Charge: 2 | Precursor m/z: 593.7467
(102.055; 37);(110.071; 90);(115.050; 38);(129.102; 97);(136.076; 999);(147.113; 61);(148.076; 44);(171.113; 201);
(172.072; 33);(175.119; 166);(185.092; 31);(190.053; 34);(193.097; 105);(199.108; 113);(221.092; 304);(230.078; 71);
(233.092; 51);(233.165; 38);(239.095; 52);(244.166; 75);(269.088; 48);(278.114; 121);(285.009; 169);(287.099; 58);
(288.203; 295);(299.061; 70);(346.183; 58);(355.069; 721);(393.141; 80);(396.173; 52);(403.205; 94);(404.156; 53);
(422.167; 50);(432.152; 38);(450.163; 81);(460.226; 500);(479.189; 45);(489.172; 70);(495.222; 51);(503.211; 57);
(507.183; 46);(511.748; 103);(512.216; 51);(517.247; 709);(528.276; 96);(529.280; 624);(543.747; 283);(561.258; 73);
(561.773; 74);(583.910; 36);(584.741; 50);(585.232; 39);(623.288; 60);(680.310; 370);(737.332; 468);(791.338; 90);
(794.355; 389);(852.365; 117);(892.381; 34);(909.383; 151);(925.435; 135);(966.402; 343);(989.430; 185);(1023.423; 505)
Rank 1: DGGYGGGGGYGGGR
Probability correct: 0.99
Modified residues: none; Formula: C48H67N17O19; Calculated monoisotopic mass: 1185.4799 Da; Error: -0.9 ppm; Bonds covered: 7 of 13; Residues whose order the peaks leave open: D1-G3, G8-Y10
Peaks accounted for: 136.076 [Y immonium], 172.072 [GGG internal], 175.119 [y(1)], 230.078 [b(3)], 278.114 [GGY internal], 346.183 [y(4)], 393.141 [b(4)], 422.167 [a(5)], 432.152 [b(5)-H2O], 450.163 [b(5)], 479.189 [a(6)], 489.172 [b(6)-H2O], 507.183 [b(6)], 584.741 [p-H2O^2], 585.232 [p-NH3^2], 623.288 [y(7)], 680.310 [y(8)], 737.332 [y(9)], 794.355 [y(10)]

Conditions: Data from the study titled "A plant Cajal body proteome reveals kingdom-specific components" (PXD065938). Sample species: Nicotiana benthamiana. Sample conditions: material: leaf nuclear fractions and isolated Cajal bodies; extract: fluorescence-activated sorted nuclei and particles, crosslink reversed; method: label-free, Orbitrap Exploris 480, top20 HCD; pooled peak list. Proteolysis: trypsin. Processing: isotope clusters collapsed and converted to charge 1; other peaks left as measured.